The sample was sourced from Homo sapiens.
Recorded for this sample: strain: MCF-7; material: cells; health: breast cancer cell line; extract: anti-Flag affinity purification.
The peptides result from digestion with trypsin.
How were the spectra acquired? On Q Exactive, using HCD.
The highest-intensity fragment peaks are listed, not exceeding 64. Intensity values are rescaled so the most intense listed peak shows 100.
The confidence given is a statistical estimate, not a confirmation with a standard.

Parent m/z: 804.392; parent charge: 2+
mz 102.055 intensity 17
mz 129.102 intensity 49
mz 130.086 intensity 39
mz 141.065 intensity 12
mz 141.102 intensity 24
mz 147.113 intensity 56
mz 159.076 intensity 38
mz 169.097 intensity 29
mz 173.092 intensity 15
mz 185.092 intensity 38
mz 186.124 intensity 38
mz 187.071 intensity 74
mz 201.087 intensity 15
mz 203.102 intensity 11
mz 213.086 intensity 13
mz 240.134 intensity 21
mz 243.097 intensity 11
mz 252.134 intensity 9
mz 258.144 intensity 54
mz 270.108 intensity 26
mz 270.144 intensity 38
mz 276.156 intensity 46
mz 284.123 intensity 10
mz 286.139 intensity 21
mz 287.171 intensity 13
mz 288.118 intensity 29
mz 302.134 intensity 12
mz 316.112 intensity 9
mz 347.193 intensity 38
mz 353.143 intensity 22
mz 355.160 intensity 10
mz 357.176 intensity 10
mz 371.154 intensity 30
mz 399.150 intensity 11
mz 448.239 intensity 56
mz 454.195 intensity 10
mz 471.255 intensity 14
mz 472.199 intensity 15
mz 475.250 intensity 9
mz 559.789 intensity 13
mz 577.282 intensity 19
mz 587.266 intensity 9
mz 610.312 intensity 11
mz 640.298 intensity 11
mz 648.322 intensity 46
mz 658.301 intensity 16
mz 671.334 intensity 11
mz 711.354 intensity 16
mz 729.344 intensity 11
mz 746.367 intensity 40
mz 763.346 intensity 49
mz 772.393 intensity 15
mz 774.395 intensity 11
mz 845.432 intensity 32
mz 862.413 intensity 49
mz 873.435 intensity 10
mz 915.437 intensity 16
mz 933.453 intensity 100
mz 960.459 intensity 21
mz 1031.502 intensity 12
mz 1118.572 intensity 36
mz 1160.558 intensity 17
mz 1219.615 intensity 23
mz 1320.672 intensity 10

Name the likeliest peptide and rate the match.
1. GETTTK(cam)AVDAETAEK - strong, 90%

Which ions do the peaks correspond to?
102.055 [E immonium]; 129.102 [y1-H2O]; 130.086 [y1-NH3]; 147.113 [y1]; 159.076 [a2]; 173.092 [internal TA]; 185.092 [internal TT-H2O]; 187.071 [b2]; 201.087 [internal AE]; 203.102 [internal TT]; 258.144 [y2-H2O]; 270.108 [b3-H2O]; 276.156 [y2]; 284.123 [internal AET-H2O]; 286.139 [internal AVD]; 287.171 [internal TK(cam)]; 288.118 [b3]; 302.134 [internal AET]; 316.112 [internal DAE]; 347.193 [y3]; 357.176 [internal AVDA]; 371.154 [b4-H2O]; 448.239 [y4]; 471.255 [internal K(cam)AVD]; 472.199 [b5-H2O]; 559.789 [y10 2+]; 577.282 [y5]; 610.312 [y11 2+]; 648.322 [y6]; 658.301 [b6-NH3]; 711.354 [y13 2+]; 729.344 [b7-NH3]; 746.367 [b7]; 763.346 [y7]; 845.432 [b8]; 862.413 [y8]; 915.437 [y9-H2O]; 933.453 [y9]; 960.459 [b9]; 1031.502 [b10]; 1118.572 [y10]; 1219.615 [y11]; 1320.672 [y12]

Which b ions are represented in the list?
b2, b3, b7, b8, b9 and b10.

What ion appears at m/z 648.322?
m/z 648.322 corresponds to y6, i.e. the last 6 residues (AETAEK), charge 1+.